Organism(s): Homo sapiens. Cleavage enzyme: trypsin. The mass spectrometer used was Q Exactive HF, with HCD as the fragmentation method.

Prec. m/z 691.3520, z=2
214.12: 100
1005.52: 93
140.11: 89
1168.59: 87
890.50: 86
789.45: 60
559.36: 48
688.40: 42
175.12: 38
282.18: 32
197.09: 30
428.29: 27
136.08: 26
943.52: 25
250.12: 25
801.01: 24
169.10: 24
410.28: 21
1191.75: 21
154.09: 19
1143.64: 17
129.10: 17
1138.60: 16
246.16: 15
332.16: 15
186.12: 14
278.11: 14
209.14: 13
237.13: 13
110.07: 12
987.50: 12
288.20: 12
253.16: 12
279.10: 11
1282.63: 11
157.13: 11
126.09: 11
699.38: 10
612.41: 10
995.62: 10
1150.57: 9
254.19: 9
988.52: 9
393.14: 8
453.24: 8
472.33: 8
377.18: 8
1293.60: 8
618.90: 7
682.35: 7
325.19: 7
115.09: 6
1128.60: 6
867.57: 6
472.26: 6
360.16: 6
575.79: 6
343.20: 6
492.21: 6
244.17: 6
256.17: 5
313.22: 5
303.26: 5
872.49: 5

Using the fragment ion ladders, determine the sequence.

Precursor m/z = 691.3520, charge = 2+, neutral mass = 1380.689 Da.

Take water plus a proton (19.018) as the start and read the y series from the C-terminus:
y1 175.12: +156.10 = R
y2 288.20: +113.08 = L/I
y 472.33: +184.13 = a gap that fits A + L/I (order open)
y 559.36: +87.03 = S
y 688.40: +129.04 = E
y 789.45: +101.05 = T
y 890.50: +101.05 = T
y 1005.52: +115.02 = D
y 1168.59: +163.07 = Y
y 1282.63: +114.04 = N
How far from the last y ion to MH+? 99.07 = V

The b series goes from the N-terminus, and its starting value is a proton (1.007):
b2 214.12: +213.11 = a gap that fits G + R, or N + V (order open)
b3 377.18: +163.06 = Y
b4 492.21: +115.03 = D

Together the steps give VNYDTTES<gap 184.13>LR, with each open stretch written as its mass. Read L as L or I.

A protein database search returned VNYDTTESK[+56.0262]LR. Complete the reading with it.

184.13: K[+56.0262], 184.121 by calculation
Whole peptide: calculated 1380.689 Da, measured 1380.689.

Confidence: 90%
Fragment matches: b2 214.12 | y8 1005.52 | y9 1168.59 | y7 890.50 | y6 789.45 | y4 559.36 | y5 688.40 | y1 175.12 | b2-NH3 197.09 | Y immonium 136.08 | NY-CO internal 250.12 | a2 186.12 | NY internal 278.11 | y2 288.20 | YD internal 279.10 | y10 1282.63 | y9-H2O 1150.57 | NYD internal 393.14 | y3 472.33 | b3 377.18 | p-H2O++ 682.35 | b3-NH3 360.16 | y9-H2O++ 575.79 | b4 492.21 | y7-H2O 872.49